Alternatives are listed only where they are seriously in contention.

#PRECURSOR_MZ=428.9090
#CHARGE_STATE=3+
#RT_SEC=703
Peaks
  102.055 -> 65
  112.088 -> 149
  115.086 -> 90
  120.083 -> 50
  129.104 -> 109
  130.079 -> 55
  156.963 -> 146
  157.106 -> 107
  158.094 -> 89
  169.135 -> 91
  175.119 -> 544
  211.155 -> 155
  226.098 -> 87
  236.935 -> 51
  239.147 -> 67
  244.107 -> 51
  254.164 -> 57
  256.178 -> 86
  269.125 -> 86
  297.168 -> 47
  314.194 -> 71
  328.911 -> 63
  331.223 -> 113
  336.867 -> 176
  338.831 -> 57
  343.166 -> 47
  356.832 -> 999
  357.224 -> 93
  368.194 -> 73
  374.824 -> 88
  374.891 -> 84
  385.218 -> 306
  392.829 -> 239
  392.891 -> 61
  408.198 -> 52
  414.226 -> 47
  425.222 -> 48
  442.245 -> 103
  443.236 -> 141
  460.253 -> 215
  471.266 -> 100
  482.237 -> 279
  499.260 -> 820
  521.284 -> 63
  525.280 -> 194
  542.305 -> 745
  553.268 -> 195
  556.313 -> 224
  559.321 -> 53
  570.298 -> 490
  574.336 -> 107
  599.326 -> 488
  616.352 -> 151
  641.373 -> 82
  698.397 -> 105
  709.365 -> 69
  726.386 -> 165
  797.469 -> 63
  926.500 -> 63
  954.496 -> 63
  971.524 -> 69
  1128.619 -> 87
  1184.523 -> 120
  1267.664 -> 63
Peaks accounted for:
* 499.260 = b(4)
* 542.305 = y(4)-17
* 175.119 = y(1)
* 570.298 = b(5)
* 599.326 = y(5)-17
* 385.218 = b(3)
* 482.237 = b(4)-17
* 553.268 = b(5)-17
* 726.386 = b(7)
* 616.352 = y(5)
* 112.088 = imm R-17
* 443.236 = y(3)-17
* 331.223 = y(2)
* 157.106 = y(1)-18
* 698.397 = y(6)-17
* 442.245 = y(3)-18
* 471.266 = a(4)
* 357.224 = a(3)
* 158.094 = y(1)-17
* 1128.619 = y(10)
* 256.178 = b(2)
* 368.194 = b(3)-17
* 314.194 = y(2)-17
* 709.365 = b(7)-17
* 239.147 = b(2)-17
* 102.055 = imm E
* 954.496 = b(9)
* 926.500 = a(9)
* 559.321 = y(4)
Leading candidate: RVENAVGVERR
Estimated confidence: 0.99
Formula: C52H93N21O17
Matched intensity: 58%
Bonds covered: 9 of 10
Species: Corynebacterium glutamicum
Precursor neutral mass: 1283.705 Da

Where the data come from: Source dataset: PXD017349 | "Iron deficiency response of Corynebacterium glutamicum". The sample comes from Corynebacterium glutamicum ATCC 13032. Recorded for this sample: strain: ATCC 13032; genotype: wild type; material: cells; medium: glucose minimal medium; time: late exponential phase; treatment: regular iron; dose: 36 µM iron. Protein cleavage by trypsin. Acquisition was done on TripleTOF 6600.